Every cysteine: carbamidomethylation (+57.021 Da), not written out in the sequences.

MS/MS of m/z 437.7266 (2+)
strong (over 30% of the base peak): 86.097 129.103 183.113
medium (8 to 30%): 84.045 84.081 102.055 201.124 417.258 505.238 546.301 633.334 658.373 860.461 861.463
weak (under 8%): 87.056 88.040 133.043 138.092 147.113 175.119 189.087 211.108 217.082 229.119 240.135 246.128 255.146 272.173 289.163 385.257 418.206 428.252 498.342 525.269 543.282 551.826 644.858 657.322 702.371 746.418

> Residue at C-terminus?
Arginine (R)

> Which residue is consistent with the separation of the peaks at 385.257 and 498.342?
The match is leucine or isoleucine (L/I): gap 113.085, residue mass 113.084.

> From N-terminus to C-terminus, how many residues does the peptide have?
7 residues.

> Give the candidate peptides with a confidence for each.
{"SECIIPR": "almost certain"}

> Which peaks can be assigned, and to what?
175.119 = y1, 272.173 = y2, 385.257 = y3, 498.342 = y4, 658.373 = y5, 217.082 = b2, 255.146 = y2-NH3, 189.087 = a2, 84.045 = imm. E-H2O, 86.097 = imm. L/I, 102.055 = imm. E, 133.043 = imm. C(cam)

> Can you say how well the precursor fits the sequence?
The mass error is +0.9 ppm, as the calculated m/z is 437.7262.